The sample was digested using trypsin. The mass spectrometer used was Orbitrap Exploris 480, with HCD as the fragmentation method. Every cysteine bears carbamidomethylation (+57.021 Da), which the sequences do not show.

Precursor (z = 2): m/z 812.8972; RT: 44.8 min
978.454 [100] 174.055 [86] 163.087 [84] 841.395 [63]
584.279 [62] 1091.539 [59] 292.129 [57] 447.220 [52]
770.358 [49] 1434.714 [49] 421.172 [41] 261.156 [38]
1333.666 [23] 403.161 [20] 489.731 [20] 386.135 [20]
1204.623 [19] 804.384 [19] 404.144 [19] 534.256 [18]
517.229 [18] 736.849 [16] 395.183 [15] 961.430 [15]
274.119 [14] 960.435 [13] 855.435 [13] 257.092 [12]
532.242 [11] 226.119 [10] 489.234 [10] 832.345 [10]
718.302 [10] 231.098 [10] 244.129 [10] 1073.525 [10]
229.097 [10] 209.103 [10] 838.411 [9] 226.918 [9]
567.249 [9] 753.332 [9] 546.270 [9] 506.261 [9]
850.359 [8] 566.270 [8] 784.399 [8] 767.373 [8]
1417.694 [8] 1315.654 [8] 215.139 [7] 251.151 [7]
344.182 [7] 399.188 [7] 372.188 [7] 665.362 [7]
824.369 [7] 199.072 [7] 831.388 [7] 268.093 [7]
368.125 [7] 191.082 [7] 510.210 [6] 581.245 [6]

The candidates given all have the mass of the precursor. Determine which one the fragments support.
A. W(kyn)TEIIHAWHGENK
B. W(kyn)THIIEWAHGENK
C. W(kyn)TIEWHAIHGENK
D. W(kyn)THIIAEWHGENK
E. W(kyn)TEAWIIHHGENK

The answer is A.

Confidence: 0.90
Fragment ions: 261.156 -> y2 +NK, 447.220 -> y4 +GE, 584.279 -> y5 +H, 770.358 -> y6 +W, 841.395 -> y7 +A, 978.454 -> y8 +H, 489.731 -> y8++, 1091.539 -> y9 +I, 546.270 -> y9++, 1204.623 -> y10 +I, 1333.666 -> y11 +E, 1434.714 -> y12 +T, 292.129 -> b2 +W(kyn)T, 421.172 -> b3 +E, 534.256 -> b4 +I, 784.399 -> b6 +IH, 855.435 -> b7 +A, 244.129 -> y2-NH3, 372.188 -> y3-H2O, 566.270 -> y5-H2O, 567.249 -> y5-NH3, 753.332 -> y6-NH3, 824.369 -> y7-NH3, 960.435 -> y8-H2O, 961.430 -> y8-NH3, 1073.525 -> y9-H2O, 1315.654 -> y11-H2O, 1417.694 -> y12-NH3, 274.119 -> b2-H2O, 403.161 -> b3-H2O, 163.087 -> a1, 506.261 -> a4, 804.384 -> precursor-NH3++, 209.103 -> int(HA), 231.098 -> int(TE), 251.151 -> int(IH), 344.182 -> int(TEI), 395.183 -> int(HAW), 510.210 -> int(WHGE), 532.242 -> int(HAWH)